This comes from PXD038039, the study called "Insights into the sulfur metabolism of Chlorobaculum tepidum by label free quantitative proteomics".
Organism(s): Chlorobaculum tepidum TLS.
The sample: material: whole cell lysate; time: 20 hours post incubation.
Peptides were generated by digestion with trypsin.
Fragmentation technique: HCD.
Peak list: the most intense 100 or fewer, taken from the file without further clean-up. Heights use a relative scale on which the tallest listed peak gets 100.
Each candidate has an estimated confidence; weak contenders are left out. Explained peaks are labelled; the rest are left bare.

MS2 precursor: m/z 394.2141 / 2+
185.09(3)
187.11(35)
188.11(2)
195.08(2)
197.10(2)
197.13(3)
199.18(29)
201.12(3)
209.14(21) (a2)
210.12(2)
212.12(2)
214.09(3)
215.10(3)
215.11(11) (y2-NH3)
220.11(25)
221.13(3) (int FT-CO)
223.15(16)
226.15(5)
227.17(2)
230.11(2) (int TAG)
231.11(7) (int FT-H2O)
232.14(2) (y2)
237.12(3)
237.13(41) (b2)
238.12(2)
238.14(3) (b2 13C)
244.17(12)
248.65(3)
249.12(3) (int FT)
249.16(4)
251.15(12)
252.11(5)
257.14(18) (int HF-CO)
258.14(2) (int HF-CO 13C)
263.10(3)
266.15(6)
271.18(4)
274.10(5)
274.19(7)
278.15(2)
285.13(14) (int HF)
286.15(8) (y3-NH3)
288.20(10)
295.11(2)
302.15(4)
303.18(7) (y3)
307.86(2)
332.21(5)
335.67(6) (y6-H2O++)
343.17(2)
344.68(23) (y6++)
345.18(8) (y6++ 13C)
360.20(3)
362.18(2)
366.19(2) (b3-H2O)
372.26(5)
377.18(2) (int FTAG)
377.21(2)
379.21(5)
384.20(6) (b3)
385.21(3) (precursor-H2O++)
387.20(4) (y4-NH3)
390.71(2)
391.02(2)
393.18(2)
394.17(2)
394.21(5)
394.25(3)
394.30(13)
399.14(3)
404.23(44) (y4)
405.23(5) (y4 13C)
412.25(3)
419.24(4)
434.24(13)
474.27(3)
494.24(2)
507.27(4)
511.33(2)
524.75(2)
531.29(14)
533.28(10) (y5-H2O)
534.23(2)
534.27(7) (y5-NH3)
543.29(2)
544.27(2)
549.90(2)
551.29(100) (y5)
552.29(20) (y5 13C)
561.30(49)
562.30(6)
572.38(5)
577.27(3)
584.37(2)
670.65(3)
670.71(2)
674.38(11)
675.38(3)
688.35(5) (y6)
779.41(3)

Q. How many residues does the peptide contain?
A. Length: 7 residues.

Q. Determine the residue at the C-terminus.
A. Arginine, i.e. R.

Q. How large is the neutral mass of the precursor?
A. Result 786.414 Da; calc: (m/z − 1.00728) × 2.

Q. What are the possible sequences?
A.
1) VHFTAGR - very high

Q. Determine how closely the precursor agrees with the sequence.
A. We calculate m/z 394.2141, so the error is 0.0 ppm.

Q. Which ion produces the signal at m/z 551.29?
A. m/z 551.29 represents y5, namely the last 5 residues (FTAGR), charge 1+.

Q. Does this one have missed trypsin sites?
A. There are none.

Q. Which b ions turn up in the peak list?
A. b2 and b3.